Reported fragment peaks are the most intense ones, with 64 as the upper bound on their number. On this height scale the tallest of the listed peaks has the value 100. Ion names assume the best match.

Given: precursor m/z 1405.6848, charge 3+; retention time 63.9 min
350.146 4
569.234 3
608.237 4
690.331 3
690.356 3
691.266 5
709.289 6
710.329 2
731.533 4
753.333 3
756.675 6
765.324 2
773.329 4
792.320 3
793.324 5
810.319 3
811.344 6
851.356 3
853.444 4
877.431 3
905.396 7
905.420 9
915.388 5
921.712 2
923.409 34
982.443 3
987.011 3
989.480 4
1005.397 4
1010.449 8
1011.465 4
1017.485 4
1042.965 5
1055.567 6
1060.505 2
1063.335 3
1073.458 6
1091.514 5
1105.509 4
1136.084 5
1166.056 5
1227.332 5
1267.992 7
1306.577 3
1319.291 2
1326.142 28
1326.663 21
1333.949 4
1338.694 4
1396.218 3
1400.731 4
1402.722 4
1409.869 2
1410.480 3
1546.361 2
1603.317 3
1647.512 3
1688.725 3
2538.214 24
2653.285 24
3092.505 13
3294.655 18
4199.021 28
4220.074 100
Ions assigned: 350.146 [b3], 608.237 [b5], 690.331 [y6], 691.266 [b6-H2O], 709.289 [b6], 792.320 [b7-H2O], 810.319 [b7], 905.396 [b8-H2O], 923.409 [b8], 982.443 [a9], 989.480 [y9], 1010.449 [b9], 1060.505 [y10], 1105.509 [b10-H2O], 1326.142 [y23^2], 1603.317 [y28^2], 2538.214 [y22], 3092.505 [y27]
Putative IDs:
1) AMFEETTLSLNDLVLPIFVEEEIDDYKAVEAMPGVMR | 90%
Elemental formula: C188H296N42O61S3; Calculated monoisotopic mass: 4214.0513 Da; Precursor mass error: -4.4 ppm; Matched intensity: 31%; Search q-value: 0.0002; Measured neutral mass: 4214.033 Da; Order not fixed by the main ion series: A1-F3, N11-V14, P16-K27, V29-A31, M32-R37

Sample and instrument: Species listed for the study: Saccharomyces cerevisiae and Escherichia coli str. K-12 substr. W3110. Sample conditions: extract: newly synthesised protein eluate (amino acid-blocked streptavidin beads). Peptides were generated by digestion with trypsin. What were the spectra measured on? Bruker Daltonics timsTOF series.